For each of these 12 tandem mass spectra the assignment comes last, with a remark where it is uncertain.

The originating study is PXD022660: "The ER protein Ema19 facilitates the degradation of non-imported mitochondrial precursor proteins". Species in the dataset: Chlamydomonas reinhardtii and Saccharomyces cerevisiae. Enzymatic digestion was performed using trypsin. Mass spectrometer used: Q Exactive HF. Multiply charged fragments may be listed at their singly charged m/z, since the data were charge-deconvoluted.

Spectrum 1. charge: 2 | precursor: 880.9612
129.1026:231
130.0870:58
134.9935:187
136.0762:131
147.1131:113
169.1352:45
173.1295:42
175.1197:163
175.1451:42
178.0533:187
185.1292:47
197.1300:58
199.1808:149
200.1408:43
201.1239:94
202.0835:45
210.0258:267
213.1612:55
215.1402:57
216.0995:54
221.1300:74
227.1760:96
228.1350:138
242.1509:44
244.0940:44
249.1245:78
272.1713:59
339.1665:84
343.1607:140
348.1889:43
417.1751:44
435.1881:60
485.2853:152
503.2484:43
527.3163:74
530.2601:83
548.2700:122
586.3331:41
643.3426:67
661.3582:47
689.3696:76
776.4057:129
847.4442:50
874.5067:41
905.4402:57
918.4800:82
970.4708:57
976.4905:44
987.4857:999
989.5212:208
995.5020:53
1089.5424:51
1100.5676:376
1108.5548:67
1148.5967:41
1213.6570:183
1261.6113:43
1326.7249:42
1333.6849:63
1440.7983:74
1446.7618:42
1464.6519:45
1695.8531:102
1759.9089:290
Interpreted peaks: 175.1197 = y_1 +R, 987.4857 = y_9, 1100.5676 = y_10 +I, 1213.6570 = y_11 +I, 1326.7249 = y_12 +L, 249.1245 = b_2 +TF, 435.1881 = b_4 +AD, 548.2700 = b_5 +L, 661.3582 = b_6 +I, 970.4708 = y_9-NH3, 417.1751 = b_4-H2O, 530.2601 = b_5-H2O, 643.3426 = b_6-H2O, 221.1300 = a_2
Candidate: TFADLIIPSTNENLGR
ID confidence: fairly high
Formula: C77H125N21O26; Protein: Putative uridine kinase DAS2 (DAS2, Q12084); Taxon: Saccharomyces cerevisiae

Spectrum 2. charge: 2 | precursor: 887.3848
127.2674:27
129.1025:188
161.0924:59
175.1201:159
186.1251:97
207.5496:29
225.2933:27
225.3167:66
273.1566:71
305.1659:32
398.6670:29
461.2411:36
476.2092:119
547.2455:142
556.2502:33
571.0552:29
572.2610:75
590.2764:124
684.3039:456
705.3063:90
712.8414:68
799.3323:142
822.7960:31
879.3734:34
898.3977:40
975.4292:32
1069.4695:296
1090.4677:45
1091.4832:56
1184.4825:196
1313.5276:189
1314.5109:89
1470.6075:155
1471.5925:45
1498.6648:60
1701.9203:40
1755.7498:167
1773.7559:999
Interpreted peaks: 175.1201 = y_1 +R, 476.2092 = y_4 +GDE, 547.2455 = y_5 +A, 684.3039 = y_6 +H, 799.3323 = y_7 +D, 898.3977 = y_8 +V, 1069.4695 = y_10 +GN, 1184.4825 = y_11 +D, 1313.5276 = y_12 +E, 1498.6648 = y_14 +GK, 461.2411 = b_5, 590.2764 = b_6 +E, 705.3063 = b_7 +D, 975.4292 = b_10 +GNV, 1090.4677 = b_11 +D, 1470.6075 = b_15, 572.2610 = b_6-H2O, 161.0924 = a_2, 1773.7559 = parent, 186.1251 = int. GK, 273.1566 = int. SGK
Candidate: STSGKEDGNVDHAGDER
ID confidence: high
Formula: C68H108N24O32; Protein: Protein MSN5 (MSN5, P52918); Taxon: Saccharomyces cerevisiae

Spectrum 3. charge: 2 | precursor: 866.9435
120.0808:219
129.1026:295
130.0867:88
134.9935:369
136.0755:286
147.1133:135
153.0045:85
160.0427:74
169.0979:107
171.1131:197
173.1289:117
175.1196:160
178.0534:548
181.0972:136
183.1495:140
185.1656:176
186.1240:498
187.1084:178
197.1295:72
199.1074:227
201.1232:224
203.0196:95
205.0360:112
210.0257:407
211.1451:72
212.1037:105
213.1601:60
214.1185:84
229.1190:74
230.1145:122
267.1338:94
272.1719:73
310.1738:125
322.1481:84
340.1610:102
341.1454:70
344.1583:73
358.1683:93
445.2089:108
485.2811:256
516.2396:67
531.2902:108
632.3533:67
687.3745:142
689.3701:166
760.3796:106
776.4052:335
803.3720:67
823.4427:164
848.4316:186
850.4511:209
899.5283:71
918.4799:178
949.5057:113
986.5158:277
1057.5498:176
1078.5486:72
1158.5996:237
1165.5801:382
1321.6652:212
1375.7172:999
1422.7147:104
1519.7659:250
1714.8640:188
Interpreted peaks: 175.1196 = y_1 +R, 531.2902 = y_4 +LEN, 687.3745 = y_6 +GV, 850.4511 = y_7 +Y, 949.5057 = y_8 +V, 1078.5486 = y_9 +E, 1165.5801 = y_10 +S, 1375.7172 = y_12 +PL, 230.1145 = b_2 +QT, 358.1683 = b_3 +Q, 212.1037 = b_2-H2O, 340.1610 = b_3-H2O, 341.1454 = b_3-NH3, 136.0755 = Y immonium
Candidate: QTQPLSEVYGVLENR
ID confidence: high
Formula: C75H121N21O26; Protein: Protein SOK1 (SOK1, P40317); Taxon: Saccharomyces cerevisiae

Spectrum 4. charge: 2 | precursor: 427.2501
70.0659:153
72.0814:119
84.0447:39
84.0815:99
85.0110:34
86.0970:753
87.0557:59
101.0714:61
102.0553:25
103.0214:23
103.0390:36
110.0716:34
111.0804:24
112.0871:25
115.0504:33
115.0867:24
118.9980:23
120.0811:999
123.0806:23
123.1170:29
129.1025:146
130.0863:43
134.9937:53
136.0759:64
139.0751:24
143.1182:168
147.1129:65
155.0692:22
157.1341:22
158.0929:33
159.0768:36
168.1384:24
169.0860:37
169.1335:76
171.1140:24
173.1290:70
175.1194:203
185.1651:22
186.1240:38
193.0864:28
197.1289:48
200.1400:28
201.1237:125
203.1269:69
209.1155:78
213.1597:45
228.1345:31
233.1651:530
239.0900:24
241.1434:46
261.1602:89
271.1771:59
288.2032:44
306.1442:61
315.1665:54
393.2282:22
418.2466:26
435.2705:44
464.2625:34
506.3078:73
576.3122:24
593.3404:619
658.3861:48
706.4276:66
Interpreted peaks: 175.1194 = y_1 +R, 288.2032 = y_2 +I, 435.2705 = y_3 +F, 506.3078 = y_4 +A, 593.3404 = y_5 +S, 706.4276 = y_6 +L, 261.1602 = b_2 +FL, 158.0929 = y_1-NH3, 271.1771 = y_2-NH3, 576.3122 = y_5-NH3, 233.1651 = a_2, 418.2466 = parent-H2O 2+, 159.0768 = int. SA, 173.1290 = int. LS-CO, 201.1237 = int. LS, 306.1442 = int. SAF, 86.0970 = L/I immonium, 112.0871 = R-NH3 immonium, 120.0811 = F immonium
Candidate: FLSAFIR
ID confidence: high
Formula: C42H64N10O9; Protein: U3 small nucleolar RNA-associated protein 20 (UTP20, P35194); Taxon: Saccharomyces cerevisiae

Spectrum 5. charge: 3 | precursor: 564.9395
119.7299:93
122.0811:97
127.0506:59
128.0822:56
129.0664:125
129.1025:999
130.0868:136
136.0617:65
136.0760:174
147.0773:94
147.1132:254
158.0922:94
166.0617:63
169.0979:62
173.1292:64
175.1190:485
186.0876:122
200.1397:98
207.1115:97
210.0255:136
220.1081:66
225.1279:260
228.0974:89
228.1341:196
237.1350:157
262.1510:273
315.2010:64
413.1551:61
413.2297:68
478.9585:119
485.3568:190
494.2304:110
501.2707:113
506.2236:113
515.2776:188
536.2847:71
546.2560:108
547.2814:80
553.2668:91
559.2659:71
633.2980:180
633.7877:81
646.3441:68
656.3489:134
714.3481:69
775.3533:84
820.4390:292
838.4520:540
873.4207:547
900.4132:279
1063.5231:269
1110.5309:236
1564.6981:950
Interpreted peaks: 175.1190 = y_1 +R, 536.2847 = y_4 +PTY, 820.4390 = y_6 +QR, 1063.5231 = y_8 +NE, 633.2980 = y_10 2+ +SD, 1564.6981 = y_13 +GNQ, 158.0922 = y_1-NH3, 169.0979 = b_2-NH3, 559.2659 = parent-NH3 3+, 136.0760 = Y immonium
Candidate: KGNQSDNEQRPTYR
ID confidence: fairly high
Formula: C68H109N25O26; Protein: Eisosome protein SEG1 (SEG1, Q04279); Taxon: Saccharomyces cerevisiae

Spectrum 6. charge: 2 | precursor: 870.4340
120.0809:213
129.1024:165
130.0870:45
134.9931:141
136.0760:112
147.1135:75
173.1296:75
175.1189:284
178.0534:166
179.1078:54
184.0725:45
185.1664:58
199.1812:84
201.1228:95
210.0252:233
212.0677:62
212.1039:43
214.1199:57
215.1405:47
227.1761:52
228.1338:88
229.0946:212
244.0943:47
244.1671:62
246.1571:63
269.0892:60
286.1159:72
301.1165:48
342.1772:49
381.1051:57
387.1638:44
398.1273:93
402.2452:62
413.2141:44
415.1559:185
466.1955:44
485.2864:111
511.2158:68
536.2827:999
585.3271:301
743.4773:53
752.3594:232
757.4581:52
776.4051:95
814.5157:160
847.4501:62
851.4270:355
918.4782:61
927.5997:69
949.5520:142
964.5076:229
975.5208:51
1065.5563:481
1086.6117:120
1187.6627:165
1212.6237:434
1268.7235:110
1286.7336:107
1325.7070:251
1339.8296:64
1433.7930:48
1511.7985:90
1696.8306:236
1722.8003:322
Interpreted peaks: 175.1189 = y_1 +R, 536.2827 = y_4 +PTY, 752.3594 = y_6 +TD, 851.4270 = y_7 +V, 964.5076 = y_8 +L, 1065.5563 = y_9 +T, 1212.6237 = y_10 +F, 1325.7070 = y_11 +L, 229.0946 = b_2 +NN, 286.1159 = b_3 +G, 415.1559 = b_4 +E, 212.0677 = b_2-NH3, 269.0892 = b_3-NH3, 398.1273 = b_4-NH3, 511.2158 = b_5-NH3, 387.1638 = a_4, 173.1296 = int. VT-CO, 201.1228 = int. VT, 215.1405 = int. TL, 301.1165 = int. NGE, 120.0809 = F immonium, 136.0760 = Y immonium
Candidate: NNGELFTLVTDPTYR
ID confidence: high
Formula: C77H118N20O26; Protein: Uncharacterized protein YGL082W (YGL082W, P53155); Taxon: Saccharomyces cerevisiae

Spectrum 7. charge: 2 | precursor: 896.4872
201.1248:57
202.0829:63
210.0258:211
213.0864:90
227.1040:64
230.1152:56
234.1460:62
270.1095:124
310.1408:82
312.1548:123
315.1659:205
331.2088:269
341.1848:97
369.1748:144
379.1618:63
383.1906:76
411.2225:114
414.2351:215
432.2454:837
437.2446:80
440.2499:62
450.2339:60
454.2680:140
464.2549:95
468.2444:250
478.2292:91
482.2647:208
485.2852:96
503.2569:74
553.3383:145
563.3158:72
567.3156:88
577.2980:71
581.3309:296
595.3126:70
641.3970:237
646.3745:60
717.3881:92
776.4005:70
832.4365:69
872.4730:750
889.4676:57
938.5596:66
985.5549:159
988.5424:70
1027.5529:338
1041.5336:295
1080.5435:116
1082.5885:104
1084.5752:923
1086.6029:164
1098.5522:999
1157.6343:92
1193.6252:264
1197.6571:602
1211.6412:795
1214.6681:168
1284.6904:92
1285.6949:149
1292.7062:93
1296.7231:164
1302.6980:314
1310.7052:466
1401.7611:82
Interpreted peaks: 482.2647 = y_4, 581.3309 = y_5 +V, 1086.6029 = y_9, 1214.6681 = y_10 +K, 1082.5885 = b_9, 1211.6412 = b_10 +E, 1310.7052 = b_11 +V, 464.2549 = y_4-H2O, 1197.6571 = y_10-NH3, 1193.6252 = b_10-H2O, 1292.7062 = b_11-H2O
Candidate: EYLATKKFTEVHTPK
ID confidence: fairly high
Formula: C83H130N20O24; Protein: Aspartate--tRNA ligase, cytoplasmic (DPS1, P04802); Taxon: Saccharomyces cerevisiae

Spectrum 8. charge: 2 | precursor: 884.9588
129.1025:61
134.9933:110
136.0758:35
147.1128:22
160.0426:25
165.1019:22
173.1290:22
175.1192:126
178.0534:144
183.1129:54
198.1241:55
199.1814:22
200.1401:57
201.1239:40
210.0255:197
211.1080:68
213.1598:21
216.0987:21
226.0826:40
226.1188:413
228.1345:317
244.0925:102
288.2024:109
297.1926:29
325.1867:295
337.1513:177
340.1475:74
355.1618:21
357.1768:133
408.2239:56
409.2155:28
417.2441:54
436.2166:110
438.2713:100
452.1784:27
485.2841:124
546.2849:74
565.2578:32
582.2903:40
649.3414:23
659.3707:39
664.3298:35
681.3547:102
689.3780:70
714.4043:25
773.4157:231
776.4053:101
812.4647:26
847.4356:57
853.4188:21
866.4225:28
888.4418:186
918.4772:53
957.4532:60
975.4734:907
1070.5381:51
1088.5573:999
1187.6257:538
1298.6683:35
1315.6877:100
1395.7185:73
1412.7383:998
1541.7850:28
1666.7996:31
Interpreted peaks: 175.1192 = y_1 +R, 288.2024 = y_2 +L, 417.2441 = y_3 +E, 546.2849 = y_4 +E, 659.3707 = y_5 +L, 773.4157 = y_6 +N, 888.4418 = y_7 +D, 975.4734 = y_8 +S, 1088.5573 = y_9 +L, 1187.6257 = y_10 +V, 1315.6877 = y_11 +Q, 1412.7383 = y_12 +P, 1541.7850 = y_13 +E, 228.1345 = b_2 +IN, 357.1768 = b_3 +E, 582.2903 = b_5 +PQ, 681.3547 = b_6 +V, 957.4532 = y_8-H2O, 1070.5381 = y_9-H2O, 1298.6683 = y_11-NH3, 649.3414 = y_11-H2O 2+, 1395.7185 = y_12-NH3, 211.1080 = b_2-NH3, 340.1475 = b_3-NH3, 436.2166 = b_4-H2O, 565.2578 = b_5-NH3, 664.3298 = b_6-NH3, 200.1401 = a_2, 173.1290 = int. LS-CO, 183.1129 = int. LS-H2O, 198.1241 = int. PQ-CO, 201.1239 = int. LS, 213.1598 = int. VL, 216.0987 = int. NE-CO, 226.0826 = int. NE-H2O, 226.1188 = int. PQ, 244.0925 = int. NE, 325.1867 = int. PQV, 337.1513 = int. EPQ-H2O, 355.1618 = int. EPQ, 438.2713 = int. PQVL
Candidate: INEPQVLSDNLEELR
ID confidence: high
Formula: C75H125N21O28; Protein: Lysophosphatidic acid:oleoyl-CoA acyltransferase 1 (LOA1, Q06508); Taxon: Saccharomyces cerevisiae

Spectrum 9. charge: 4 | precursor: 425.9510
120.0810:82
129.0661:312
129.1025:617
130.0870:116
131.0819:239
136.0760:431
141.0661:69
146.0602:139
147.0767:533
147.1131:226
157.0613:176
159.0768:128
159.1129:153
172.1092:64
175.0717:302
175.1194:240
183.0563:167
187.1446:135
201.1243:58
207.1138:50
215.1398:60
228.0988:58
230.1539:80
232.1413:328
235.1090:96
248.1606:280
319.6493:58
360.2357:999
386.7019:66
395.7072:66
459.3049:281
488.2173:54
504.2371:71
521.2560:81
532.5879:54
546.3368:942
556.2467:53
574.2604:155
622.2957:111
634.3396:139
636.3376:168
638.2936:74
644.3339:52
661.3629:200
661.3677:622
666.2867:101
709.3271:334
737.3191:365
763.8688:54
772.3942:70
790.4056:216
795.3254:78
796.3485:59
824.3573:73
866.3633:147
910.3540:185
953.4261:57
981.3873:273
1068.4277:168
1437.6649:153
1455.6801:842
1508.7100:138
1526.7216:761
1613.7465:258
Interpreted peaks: 175.1194 = y_1 +R, 232.1413 = y_2 +G, 1526.7216 = y_16, 763.8688 = y_16 2+, 1613.7465 = y_17 +S, 175.0717 = b_2 +SS, 1508.7100 = y_16-H2O, 157.0613 = b_2-H2O, 147.0767 = a_2
Candidate: SSKATGGMSAKGGMSMGR
ID confidence: low

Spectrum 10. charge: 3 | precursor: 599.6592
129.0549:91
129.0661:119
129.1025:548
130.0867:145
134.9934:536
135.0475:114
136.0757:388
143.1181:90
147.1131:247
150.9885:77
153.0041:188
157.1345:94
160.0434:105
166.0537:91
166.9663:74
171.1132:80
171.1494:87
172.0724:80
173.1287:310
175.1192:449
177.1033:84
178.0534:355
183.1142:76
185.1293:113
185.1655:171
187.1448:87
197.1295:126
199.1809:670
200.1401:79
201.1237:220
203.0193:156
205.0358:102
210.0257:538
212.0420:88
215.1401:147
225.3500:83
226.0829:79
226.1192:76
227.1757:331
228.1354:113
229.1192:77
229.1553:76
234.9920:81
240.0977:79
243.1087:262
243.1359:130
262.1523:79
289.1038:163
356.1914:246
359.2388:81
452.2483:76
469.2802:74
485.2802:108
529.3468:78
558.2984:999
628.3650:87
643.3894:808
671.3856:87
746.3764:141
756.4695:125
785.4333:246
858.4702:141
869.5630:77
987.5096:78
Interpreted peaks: 175.1192 = y_1 +R, 558.2984 = y_5, 671.3856 = y_6 +I, 785.4333 = y_7 +N, 243.1087 = b_2 +NQ, 356.1914 = b_3 +I, 469.2802 = b_4 +I, 226.0829 = b_2-NH3, 452.2483 = b_4-NH3
Candidate: NQIITLSNQNIPNTAR
ID confidence: fairly high
Formula: C75H129N25O26; Protein: Putative methyltransferase YGR283C (YGR283C, P53336); Taxon: Saccharomyces cerevisiae

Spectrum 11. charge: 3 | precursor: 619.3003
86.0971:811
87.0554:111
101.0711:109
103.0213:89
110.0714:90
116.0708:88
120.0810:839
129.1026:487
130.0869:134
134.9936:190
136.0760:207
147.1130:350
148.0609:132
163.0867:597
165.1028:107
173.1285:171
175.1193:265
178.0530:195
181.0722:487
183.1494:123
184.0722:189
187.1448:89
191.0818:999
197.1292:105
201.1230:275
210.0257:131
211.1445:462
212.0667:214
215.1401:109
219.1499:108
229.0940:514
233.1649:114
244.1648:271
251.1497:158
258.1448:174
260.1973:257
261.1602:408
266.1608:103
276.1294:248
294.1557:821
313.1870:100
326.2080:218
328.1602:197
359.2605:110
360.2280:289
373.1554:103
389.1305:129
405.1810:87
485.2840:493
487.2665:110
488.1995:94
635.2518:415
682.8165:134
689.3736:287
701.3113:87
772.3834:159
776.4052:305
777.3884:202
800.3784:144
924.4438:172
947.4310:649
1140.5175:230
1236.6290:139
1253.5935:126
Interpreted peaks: 147.1130 = y_1 +K, 924.4438 = y_7, 1140.5175 = y_9 +TD, 1253.5935 = y_10 +L, 229.0940 = b_2 +NN, 328.1602 = b_3 +V, 129.1026 = y_1-H2O, 130.0869 = y_1-NH3, 258.1448 = y_2-H2O, 682.8165 = y_11-NH3 2+, 212.0667 = b_2-NH3, 87.0554 = a_1, 86.0971 = L/I immonium, 101.0711 = Q immonium, 120.0810 = F immonium
Candidate: NNVFQLTDFTERDEK
ID confidence: high
Formula: C80H122N22O29; Protein: tRNA pseudouridine synthase 4 (PUS4, P48567); Taxon: Saccharomyces cerevisiae

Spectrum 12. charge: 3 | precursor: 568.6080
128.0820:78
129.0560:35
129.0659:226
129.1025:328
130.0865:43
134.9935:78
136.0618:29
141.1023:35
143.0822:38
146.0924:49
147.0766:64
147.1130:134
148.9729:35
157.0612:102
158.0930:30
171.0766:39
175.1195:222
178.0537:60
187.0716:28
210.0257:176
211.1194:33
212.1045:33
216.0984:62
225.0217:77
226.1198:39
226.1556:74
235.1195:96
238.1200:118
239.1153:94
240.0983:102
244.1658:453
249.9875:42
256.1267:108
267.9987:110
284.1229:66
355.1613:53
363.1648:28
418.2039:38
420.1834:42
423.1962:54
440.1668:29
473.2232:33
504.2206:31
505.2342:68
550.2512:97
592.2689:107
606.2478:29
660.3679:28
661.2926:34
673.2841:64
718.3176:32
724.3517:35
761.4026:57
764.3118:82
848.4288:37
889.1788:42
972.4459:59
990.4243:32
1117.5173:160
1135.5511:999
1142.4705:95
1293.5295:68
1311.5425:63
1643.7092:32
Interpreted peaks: 147.1130 = y_1 +K, 244.1658 = y_2 +P, 761.4026 = y_7, 848.4288 = y_8 +S, 724.3517 = y_13 2+, 129.1025 = y_1-H2O, 130.0865 = y_1-NH3, 226.1556 = y_2-H2O, 239.1153 = b_2-H2O, 240.0983 = b_2-NH3, 473.2232 = b_4-H2O, 363.1648 = b_6-NH3 2+, 420.1834 = b_7-NH3 2+, 1142.4705 = b_10-NH3
Candidate: QQPHHNNSTDSTLPK
ID confidence: fairly high
Formula: C70H110N24O26; Protein: GTP-binding protein RHO5 (RHO5, P53879); Taxon: Saccharomyces cerevisiae